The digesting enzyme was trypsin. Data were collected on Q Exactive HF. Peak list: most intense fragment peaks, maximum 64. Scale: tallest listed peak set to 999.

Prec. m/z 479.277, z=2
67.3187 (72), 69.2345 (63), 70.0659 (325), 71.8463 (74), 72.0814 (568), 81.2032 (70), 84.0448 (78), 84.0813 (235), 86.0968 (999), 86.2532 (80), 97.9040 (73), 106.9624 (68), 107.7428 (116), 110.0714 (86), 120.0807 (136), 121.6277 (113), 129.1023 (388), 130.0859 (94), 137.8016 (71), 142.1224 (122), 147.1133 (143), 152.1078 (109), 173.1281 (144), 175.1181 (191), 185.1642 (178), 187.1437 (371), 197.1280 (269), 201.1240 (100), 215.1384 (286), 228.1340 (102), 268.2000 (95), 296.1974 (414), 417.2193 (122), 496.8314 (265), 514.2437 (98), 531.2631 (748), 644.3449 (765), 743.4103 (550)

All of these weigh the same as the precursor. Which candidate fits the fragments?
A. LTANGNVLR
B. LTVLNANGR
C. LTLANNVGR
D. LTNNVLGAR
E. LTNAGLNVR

Option B. Count of matched b and y ions: 3 for A, 6 for B, 3 for C, 3 for D and 3 for E.

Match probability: 0.99
Interpreted peaks:
  72.0814 Imm-V
  86.0968 Imm-L/I
  173.1281 internal TV-CO
  175.1181 y1+
  187.1437 a2+
  197.1280 b2-H2O+
  201.1240 internal TV
  215.1384 b2+
  228.1340 internal LN
  296.1974 b3-H2O+
  417.2193 y4+
  531.2631 y5+
  644.3449 y6+
  743.4103 y7+